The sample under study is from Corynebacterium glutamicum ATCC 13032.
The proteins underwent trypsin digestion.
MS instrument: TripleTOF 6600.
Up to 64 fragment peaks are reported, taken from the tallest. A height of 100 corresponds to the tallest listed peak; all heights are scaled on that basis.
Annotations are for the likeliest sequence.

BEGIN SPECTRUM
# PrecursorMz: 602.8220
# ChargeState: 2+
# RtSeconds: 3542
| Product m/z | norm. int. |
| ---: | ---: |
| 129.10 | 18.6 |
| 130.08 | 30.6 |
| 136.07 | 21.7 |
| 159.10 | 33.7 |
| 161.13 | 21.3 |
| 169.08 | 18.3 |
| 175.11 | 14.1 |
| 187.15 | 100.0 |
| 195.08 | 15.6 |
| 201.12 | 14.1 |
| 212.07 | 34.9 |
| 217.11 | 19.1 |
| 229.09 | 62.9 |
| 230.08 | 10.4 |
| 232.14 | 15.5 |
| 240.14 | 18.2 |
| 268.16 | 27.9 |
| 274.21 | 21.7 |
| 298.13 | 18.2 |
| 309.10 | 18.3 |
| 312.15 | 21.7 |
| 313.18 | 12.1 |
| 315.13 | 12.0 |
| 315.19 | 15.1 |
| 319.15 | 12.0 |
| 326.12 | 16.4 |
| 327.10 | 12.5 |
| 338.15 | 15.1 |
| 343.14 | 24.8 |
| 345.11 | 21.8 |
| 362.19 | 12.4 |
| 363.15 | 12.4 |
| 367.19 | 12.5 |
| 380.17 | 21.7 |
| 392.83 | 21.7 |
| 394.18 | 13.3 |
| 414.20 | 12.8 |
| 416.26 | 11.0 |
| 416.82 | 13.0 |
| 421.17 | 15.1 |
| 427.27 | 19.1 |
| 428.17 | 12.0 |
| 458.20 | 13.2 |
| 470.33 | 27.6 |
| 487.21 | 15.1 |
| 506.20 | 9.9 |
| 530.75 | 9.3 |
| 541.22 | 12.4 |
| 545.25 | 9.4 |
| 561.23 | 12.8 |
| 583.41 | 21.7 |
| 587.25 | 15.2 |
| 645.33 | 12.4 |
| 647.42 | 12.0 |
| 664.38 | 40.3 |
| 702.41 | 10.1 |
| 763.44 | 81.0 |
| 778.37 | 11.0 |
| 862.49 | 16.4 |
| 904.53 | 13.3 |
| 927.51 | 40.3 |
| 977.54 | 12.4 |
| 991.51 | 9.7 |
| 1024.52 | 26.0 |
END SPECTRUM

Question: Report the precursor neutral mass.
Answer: Take the m/z, subtract 1.00728, multiply what remains by 2, and you get 1203.629 Da.

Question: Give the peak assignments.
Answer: y2 +GR at 232.14; y6 at 664.38; b2 +NN at 229.09; b3 +N at 343.14; y3-NH3 at 362.19

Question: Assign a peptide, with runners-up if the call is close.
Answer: NNNVVVSVFGR (99%)

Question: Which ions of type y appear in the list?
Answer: y2 and y6.

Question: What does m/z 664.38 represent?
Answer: It is y6 at m/z 664.38: the last 6 residues (VSVFGR), charge 1+.